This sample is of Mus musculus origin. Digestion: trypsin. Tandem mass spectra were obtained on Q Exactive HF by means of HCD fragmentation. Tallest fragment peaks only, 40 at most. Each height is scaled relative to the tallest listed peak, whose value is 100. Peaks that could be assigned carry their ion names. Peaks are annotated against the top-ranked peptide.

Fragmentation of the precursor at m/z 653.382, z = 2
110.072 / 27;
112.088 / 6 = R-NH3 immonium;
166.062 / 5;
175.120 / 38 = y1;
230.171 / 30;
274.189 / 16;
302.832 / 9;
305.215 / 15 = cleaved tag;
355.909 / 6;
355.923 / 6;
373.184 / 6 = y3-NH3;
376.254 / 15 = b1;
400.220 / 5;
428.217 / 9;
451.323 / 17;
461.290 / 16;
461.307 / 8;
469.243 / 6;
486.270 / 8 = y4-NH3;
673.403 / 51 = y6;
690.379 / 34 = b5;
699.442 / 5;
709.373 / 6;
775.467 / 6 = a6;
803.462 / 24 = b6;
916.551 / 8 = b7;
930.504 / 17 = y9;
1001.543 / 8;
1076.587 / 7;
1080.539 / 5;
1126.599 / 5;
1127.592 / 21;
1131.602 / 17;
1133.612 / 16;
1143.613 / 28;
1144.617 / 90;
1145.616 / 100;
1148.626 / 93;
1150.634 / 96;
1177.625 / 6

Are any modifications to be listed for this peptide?
Yes. Modification(s): a TMTpro tag on the N-terminus.

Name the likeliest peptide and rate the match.
(tmtpro)-AGAEGILTNR, 0.99